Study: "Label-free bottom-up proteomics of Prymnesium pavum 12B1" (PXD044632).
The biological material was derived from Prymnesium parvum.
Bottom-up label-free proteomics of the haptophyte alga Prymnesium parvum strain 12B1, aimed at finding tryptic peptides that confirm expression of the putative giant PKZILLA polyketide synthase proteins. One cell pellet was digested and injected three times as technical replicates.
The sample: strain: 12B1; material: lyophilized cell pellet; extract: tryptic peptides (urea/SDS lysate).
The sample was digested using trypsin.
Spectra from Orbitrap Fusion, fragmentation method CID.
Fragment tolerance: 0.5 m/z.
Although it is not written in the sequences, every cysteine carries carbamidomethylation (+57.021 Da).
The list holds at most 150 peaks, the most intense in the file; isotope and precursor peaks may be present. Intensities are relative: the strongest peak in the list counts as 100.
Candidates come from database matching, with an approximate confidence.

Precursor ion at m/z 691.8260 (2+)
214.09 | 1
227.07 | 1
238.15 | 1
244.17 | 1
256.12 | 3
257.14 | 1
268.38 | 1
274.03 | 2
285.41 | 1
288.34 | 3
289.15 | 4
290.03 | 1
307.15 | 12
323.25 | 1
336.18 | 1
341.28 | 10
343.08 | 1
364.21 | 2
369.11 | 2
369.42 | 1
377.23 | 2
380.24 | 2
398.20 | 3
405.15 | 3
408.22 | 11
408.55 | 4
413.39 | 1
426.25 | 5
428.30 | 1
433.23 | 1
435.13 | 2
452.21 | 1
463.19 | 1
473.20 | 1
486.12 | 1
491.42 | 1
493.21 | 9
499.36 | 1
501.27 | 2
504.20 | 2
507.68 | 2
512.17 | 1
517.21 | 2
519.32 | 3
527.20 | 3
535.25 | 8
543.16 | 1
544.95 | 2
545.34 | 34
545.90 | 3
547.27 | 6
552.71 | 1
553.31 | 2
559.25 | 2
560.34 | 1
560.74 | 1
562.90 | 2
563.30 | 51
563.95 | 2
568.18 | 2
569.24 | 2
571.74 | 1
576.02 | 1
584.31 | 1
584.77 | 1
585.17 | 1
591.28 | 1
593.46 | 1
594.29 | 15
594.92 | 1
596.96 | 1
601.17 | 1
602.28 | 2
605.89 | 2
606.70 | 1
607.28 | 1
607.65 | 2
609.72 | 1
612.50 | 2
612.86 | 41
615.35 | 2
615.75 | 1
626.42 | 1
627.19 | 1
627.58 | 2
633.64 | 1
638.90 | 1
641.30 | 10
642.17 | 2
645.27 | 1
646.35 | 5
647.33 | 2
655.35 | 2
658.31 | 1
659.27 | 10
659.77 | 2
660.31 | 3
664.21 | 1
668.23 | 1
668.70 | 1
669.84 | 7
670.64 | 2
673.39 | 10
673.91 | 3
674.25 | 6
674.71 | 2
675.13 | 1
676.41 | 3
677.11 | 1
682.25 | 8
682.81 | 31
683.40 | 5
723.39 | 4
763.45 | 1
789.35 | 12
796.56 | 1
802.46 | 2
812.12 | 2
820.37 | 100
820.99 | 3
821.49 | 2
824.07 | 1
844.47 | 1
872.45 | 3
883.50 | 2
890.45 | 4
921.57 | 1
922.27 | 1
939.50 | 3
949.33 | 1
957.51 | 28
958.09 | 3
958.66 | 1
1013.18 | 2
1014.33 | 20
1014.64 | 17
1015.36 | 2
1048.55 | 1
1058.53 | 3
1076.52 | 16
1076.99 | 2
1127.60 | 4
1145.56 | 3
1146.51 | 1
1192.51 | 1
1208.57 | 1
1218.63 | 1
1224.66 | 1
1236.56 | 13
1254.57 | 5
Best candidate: TGPLGHPETWCK (secure)
Elemental formula: C61H91N17O18S | Calculated mass: 1381.6449 Da | Share of listed intensity explained: 64% | Bonds covered: 11 of 11 | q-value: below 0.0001 | Protein match: fructose-bisphosphate aldolase (AB1Y20_017193, A0AB34IAX9) | Protein's organism: Prymnesium parvum | Order not shown by the fragments: none
Identified fragments: y6 820.37; b6 563.30; y10^2+ 612.86; b6-H2O 545.34; precursor-H2O^2+ 682.81; y7 957.51; y8 1014.33; b10 1076.52; y4 594.29; b11 1236.56; b8 789.35; y2 307.15; b5-H2O 408.22; a4 341.28; y11^2+ 641.30; y3 493.21; b5 426.25; b9 890.45; y5 723.39; y9 1127.60; y2-H2O 289.15; y7-H2O 939.50; a5 398.20; b7 660.31; b10-H2O 1058.53; b9-H2O 872.45; b3 256.12; b4 369.11; y6-H2O 802.46